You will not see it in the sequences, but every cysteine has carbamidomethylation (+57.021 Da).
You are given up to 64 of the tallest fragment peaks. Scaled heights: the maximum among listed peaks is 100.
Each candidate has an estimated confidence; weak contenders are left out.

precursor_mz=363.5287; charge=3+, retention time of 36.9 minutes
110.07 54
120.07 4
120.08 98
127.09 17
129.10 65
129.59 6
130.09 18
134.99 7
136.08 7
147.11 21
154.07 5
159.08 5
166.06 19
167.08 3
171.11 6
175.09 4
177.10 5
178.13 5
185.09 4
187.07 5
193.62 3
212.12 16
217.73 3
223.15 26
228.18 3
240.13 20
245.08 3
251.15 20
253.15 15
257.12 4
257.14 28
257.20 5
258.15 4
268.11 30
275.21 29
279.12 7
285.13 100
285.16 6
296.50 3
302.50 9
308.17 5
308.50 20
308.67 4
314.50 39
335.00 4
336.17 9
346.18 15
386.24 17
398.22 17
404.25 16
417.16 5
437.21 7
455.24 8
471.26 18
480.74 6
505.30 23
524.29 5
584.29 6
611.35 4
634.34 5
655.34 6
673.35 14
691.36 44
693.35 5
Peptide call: FHIGETEKK
Confidence: 99%
Other contenders: none found
Error: -1.8 ppm | Taxon: Homo sapiens | Precursor neutral mass: 1087.564 Da | Residues whose order the peaks leave open: none
Fragment matches: {"b(2)": 285.13, "immonium F": 120.08, "y(1)-H2O": 129.10, "immonium H": 110.07, "y(6)": 691.36, "y(8)^3+": 314.50, "y(2)": 275.21, "a(2)": 257.14, "internal HI-CO": 223.15, "y(4)": 505.30, "y(1)": 147.11, "internal HI": 251.15, "internal EK-H2O": 240.13, "y(1)-NH3": 130.09, "y(8)^2+": 471.26, "b(3)": 398.22, "y(3)-H2O": 386.24, "y(3)": 404.25, "y(6)^2+": 346.18, "y(4)^2+": 253.15, "y(6)-H2O": 673.35, "b(4)": 455.24, "internal HIGE": 437.21, "internal IG": 171.11, "b(5)": 584.29, "y(2)-NH3^2+": 129.59, "y(2)-H2O": 257.20, "internal GETE": 417.16, "y(5)": 634.34, "internal GE-CO": 159.08, "internal HIG": 308.17, "internal GE": 187.07, "internal EK": 258.15, "y(5)-H2O^2+": 308.67, "y(3)-H2O^2+": 193.62}

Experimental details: Sample source (organism): Homo sapiens. Fragmentation technique: HCD.